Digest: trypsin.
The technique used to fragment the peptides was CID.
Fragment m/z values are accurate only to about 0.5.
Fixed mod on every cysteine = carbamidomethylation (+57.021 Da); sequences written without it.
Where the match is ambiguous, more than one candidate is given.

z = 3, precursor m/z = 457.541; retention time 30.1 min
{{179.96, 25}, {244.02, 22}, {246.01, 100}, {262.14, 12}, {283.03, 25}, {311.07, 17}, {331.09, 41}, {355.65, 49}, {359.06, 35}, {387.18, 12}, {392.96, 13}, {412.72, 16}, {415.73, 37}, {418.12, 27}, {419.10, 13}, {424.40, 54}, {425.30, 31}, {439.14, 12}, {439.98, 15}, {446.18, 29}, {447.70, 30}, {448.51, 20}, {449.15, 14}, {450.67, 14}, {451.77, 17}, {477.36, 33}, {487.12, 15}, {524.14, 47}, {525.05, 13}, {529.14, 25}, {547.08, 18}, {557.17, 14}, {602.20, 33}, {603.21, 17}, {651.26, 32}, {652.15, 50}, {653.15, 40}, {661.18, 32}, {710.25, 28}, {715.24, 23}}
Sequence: HGESLWNQ(+0.98)ENR, probability 40%; alternatively HGESLWNQEN(+0.98)R, probability 20%; alternatively another sequence or form, probability 40%
Neutral mass: 1369.601 Da
Interpreted peaks for the first candidate: 331.09 y5++, 355.65 b6++, 412.72 b7++, 418.12 y3, 424.40 y6++, 451.77 prec-H2O+++, 477.36 b8++, 524.14 b5 or y8++, 529.14 y4-H2O, 547.08 y4, 661.18 y5, 710.25 b6